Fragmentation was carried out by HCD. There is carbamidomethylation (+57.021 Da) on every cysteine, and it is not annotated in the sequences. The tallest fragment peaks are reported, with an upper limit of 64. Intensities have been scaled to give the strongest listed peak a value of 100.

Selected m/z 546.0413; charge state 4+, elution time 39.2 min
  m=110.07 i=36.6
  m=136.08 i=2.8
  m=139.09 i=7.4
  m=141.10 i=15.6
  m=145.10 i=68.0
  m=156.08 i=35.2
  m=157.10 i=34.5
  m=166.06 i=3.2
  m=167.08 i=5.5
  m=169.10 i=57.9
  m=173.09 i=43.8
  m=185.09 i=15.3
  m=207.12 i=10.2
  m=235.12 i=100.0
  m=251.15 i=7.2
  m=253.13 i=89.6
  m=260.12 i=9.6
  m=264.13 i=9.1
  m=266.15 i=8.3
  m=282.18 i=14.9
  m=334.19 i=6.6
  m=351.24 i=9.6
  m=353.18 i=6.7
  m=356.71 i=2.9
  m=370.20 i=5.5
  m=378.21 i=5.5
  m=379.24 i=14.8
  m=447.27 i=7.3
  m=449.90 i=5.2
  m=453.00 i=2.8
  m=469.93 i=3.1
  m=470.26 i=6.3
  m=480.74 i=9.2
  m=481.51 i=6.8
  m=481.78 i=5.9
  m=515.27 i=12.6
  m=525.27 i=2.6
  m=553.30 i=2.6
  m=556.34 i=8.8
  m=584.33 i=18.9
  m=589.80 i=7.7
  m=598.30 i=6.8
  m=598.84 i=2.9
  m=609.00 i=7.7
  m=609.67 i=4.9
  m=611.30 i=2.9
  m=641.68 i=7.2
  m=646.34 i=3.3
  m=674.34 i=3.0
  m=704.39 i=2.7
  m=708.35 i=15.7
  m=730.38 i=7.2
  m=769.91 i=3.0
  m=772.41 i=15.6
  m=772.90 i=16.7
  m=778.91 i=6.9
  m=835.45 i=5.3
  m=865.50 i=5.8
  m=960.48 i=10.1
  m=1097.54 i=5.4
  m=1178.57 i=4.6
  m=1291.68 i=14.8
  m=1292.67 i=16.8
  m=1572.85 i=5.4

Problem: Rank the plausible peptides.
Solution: TASPPAIPVHLHPHQTMIPH
Match confidence: firm

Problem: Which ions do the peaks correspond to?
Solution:
* 110.07 = immonium H
* 141.10 = PA-CO internal
* 145.10 = a2
* 156.08 = y1
* 157.10 = SP-CO internal
* 167.08 = SP-H2O internal
* 169.10 = PA internal
* 173.09 = b2
* 185.09 = SP internal
* 235.12 = y2-H2O
* 251.15 = HL internal
* 253.13 = y2
* 260.12 = b3
* 266.15 = PPA internal
* 282.18 = PAI internal
* 334.19 = PVH internal
* 353.18 = ASPP internal
* 379.24 = PPAI internal
* 447.27 = IPVH internal
* 449.90 = y11 3+
* 480.74 = y8 2+
* 515.27 = y13 3+
* 525.27 = b6
* 584.33 = PVHLH internal
* 598.30 = y5
* 609.00 = y16 3+
* 674.34 = y11 2+
* 708.35 = y6-H2O
* 772.41 = y13 2+
* 772.90 = y13 2+ 13C
* 960.48 = y8
* 1097.54 = y9

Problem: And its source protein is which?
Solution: Ataxin-1 (ATXN1, P54253), residues 260 to 279.